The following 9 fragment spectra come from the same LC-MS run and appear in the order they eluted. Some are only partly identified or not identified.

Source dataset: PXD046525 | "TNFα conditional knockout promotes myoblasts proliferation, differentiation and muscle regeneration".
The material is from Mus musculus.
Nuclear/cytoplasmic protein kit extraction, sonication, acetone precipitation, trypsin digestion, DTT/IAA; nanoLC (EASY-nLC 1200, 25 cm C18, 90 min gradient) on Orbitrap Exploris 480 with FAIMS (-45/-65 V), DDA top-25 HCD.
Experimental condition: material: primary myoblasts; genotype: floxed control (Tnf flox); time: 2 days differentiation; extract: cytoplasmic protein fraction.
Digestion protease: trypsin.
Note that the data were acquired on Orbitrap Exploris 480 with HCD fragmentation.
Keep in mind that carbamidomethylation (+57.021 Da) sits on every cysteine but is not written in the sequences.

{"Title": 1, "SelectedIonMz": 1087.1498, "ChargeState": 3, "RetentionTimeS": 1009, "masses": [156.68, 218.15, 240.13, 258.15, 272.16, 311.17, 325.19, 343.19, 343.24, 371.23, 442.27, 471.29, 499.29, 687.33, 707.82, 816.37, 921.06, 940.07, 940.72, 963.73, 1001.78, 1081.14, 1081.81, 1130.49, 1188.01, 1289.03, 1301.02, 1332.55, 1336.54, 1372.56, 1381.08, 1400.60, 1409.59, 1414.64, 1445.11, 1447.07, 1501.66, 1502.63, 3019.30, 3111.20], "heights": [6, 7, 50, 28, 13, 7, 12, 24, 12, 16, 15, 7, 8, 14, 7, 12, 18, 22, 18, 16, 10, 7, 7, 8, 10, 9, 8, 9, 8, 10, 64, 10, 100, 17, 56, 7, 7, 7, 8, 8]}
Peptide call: VSALAGPSSDDENEEESKPEKEDEPQEDAK (90%)
Identified fragments: y2 218.15; y6 687.33; y7 816.37; y12 1414.64; y12++ 707.82; y19++ 1130.49; y20++ 1188.01; y22++ 1289.03; y23++ 1332.55; y24++ 1381.08; y25++ 1409.59; y26++ 1445.11; y27++ 1501.66; b3 258.15; b4 371.23; b5 442.27; b6 499.29; y24-NH3++ 1372.56; y25-H2O++ 1400.60; b3-H2O 240.13; a4 343.24; a6 471.29; precursor-H2O+++ 1081.14

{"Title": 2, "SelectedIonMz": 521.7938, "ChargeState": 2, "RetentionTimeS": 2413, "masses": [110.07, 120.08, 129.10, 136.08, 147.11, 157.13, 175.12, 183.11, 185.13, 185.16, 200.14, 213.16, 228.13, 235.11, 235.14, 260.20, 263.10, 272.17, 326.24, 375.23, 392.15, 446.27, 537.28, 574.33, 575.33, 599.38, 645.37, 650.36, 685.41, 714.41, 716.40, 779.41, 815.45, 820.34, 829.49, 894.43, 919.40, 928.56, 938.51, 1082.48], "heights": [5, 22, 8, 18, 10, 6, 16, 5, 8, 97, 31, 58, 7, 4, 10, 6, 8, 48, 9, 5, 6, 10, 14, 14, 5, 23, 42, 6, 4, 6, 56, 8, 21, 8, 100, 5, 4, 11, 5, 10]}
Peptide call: NLTDPELIK (90%)
Identified fragments: y1 147.11; y2 260.20; y5 599.38; y6 714.41; y7 815.45; b2 228.13; y1-H2O 129.10; a2 200.14
Another precursor seems to contribute: IVLAAQAISR (2+), giving y1 175.12; b2 213.16; b3 326.24; y4 446.27; y5 574.33; y6 645.37; y7 716.40; y8 829.49; y9 928.56

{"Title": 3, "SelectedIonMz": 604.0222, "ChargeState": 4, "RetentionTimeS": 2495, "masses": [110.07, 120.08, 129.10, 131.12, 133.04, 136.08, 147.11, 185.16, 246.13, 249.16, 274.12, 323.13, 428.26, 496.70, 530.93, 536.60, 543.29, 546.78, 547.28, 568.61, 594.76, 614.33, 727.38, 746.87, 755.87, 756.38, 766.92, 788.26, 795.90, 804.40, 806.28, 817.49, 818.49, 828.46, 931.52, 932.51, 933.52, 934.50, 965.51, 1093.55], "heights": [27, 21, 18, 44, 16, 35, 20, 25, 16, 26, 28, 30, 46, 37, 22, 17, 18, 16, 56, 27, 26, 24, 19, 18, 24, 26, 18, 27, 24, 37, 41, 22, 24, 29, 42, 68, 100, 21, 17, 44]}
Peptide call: ETHCYDPGSNTWHTLADGPVR (90%)
Identified fragments: y4 428.26; y5 543.29; y6 614.33; y8 828.46; y9 965.51; y14++ 755.87; y15++ 804.40; y15+++ 536.60; b6 806.28; y14-H2O++ 746.87; y15-NH3++ 795.90; b6-H2O 788.26; immonium H 110.07; immonium C(cam) 133.04; immonium Y 136.08; y14++ iso1 756.38

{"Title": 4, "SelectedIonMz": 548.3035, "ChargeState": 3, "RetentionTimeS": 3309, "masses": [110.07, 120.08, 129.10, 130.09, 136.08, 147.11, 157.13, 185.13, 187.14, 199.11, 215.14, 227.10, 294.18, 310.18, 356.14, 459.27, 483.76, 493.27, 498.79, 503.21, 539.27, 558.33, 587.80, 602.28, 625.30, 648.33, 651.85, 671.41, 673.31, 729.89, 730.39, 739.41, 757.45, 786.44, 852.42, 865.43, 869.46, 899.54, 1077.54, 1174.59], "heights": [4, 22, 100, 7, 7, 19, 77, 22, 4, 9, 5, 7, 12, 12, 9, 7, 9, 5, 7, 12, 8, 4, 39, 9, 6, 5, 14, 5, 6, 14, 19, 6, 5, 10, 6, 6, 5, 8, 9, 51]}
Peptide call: ALGVKPPQNLWEYK (99%)
Identified fragments: y1 147.11; y2 310.18; y4 625.30; y6 852.42; y8 1077.54; y8++ 539.27; y9 1174.59; y9++ 587.80; y10++ 651.85; y12++ 729.89; y13++ 786.44; b2 185.13; y1-H2O 129.10; y1-NH3 130.09; a2 157.13; immonium Y 136.08; y12++ iso1 730.39

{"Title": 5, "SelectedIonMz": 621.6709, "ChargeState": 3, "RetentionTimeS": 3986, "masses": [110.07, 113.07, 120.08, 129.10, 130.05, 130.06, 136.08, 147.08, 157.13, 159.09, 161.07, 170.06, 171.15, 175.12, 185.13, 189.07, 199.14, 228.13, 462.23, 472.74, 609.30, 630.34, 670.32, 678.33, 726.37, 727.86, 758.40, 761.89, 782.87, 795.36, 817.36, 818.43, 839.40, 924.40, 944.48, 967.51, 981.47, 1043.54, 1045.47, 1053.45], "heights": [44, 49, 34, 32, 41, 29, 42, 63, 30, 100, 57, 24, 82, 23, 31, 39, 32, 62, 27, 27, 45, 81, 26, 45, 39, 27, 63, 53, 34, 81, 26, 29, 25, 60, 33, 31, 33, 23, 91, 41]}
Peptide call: LNLAENQLSHLPAWTR (90%)
Identified fragments: y1 175.12; y5 630.34; y8 967.51; y12++ 726.37; y13++ 761.89; y14++ 818.43; b2 228.13; immonium H 110.07; immonium W 159.09

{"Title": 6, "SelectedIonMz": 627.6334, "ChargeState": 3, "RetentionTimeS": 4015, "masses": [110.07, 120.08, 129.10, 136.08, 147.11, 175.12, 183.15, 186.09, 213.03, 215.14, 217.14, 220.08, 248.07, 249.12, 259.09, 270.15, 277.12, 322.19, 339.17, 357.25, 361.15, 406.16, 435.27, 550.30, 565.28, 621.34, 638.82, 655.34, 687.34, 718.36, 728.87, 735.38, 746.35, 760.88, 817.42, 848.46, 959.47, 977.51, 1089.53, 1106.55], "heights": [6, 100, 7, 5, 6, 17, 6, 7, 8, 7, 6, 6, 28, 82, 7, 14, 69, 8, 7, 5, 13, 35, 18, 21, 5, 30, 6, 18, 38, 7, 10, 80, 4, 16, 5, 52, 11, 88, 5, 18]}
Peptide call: SCLFPFGLHCTGM[Oxidation]PIK (90%)
Identified fragments: y1 147.11; y3 357.25; y10++ 565.28; y11++ 638.82; y12++ 687.34; y13++ 760.88; y14++ 817.42; b2 248.07; b3 361.15; y1-H2O 129.10; y12-CH4SO++ 655.34; y13-CH4SO++ 728.87; a2 220.08; immonium H 110.07; immonium F 120.08
Another precursor seems to contribute: FEELNADLFR (2+), giving y1 175.12; b2 277.12; y2 322.19; b3 406.16; y3 435.27; y4 550.30; y5 621.34; y6 735.38; y7 848.46; y8 977.51; y9 1106.55

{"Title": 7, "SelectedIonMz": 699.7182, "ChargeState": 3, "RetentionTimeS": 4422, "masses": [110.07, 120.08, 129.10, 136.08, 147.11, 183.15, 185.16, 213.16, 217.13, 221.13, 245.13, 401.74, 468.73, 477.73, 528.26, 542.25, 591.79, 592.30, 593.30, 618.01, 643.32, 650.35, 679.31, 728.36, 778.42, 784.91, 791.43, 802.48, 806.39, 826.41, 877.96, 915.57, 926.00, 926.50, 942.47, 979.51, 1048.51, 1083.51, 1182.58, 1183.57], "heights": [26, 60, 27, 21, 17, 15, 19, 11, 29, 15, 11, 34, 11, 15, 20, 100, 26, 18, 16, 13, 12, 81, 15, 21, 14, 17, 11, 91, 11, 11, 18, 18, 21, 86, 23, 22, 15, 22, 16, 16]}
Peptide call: FAVHHFSQEVLPIFLNAK (90%)
Identified fragments: y1 147.11; y7 802.48; y7++ 401.74; y8 915.57; b5 592.30; b7 826.41; b8++ 477.73; b9 1083.51; b9++ 542.25; b10 1182.58; b10++ 591.79; y1-H2O 129.10; b8-H2O++ 468.73; internal VL-CO 185.16; internal VL 213.16; immonium H 110.07; immonium F 120.08

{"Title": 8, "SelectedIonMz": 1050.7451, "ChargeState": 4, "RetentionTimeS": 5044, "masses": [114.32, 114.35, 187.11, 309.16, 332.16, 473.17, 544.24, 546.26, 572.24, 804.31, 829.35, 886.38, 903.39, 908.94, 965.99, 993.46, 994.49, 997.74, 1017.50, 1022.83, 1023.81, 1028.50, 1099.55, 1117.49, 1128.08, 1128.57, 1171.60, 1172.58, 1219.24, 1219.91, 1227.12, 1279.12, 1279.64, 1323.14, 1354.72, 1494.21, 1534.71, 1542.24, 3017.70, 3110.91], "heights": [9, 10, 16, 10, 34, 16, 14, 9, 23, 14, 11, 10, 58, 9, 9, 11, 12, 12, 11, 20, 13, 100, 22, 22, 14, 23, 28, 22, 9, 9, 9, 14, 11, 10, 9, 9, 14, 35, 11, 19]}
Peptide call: DVPFSPDEMVPPNMSSQSGPIGPDHLDHMTPEQIAWLK (60%)
Identified fragments: y16++ 965.99; y17++ 994.49; y19++ 1099.55; y20++ 1128.08; y21++ 1171.60; y23++ 1279.12; y28++ 1542.24; y28+++ 1028.50; b5 546.26; b10 1117.49; y15-NH3++ 908.94; y22-NH3++ 1227.12; a2 187.11; internal PPN 309.16; internal PFS 332.16; internal PDEM 473.17; internal PFSPD 544.24; internal PDEMV 572.24

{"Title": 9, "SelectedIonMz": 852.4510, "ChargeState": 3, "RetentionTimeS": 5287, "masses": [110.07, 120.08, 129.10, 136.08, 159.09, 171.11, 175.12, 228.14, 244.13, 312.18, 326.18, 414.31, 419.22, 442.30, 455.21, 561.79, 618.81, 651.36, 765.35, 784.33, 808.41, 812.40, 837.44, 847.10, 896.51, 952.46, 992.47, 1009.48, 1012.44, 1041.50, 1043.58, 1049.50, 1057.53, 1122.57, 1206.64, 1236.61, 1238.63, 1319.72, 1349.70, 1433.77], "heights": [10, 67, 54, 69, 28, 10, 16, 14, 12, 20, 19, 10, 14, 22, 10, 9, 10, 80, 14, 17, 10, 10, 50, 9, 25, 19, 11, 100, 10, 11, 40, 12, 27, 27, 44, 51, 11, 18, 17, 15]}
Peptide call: KVTLPDLEFYINLGDWPLEHR (99%)
Identified fragments: y1 175.12; y2 312.18; y5 651.36; y5++ 326.18; y6 837.44; y6++ 419.22; y7 952.46; y8 1009.48; y9 1122.57; y9++ 561.79; y10 1236.61; y10++ 618.81; y11 1349.70; y17++ 1057.53; b4 442.30; b8 896.51; b9 1043.58; b10 1206.64; b11 1319.72; b12 1433.77; a4 414.31; internal LG 171.11; internal IN 228.14; internal PDLE 455.21; internal PDLEFY 765.35; immonium H 110.07; immonium F 120.08; immonium Y 136.08; immonium W 159.09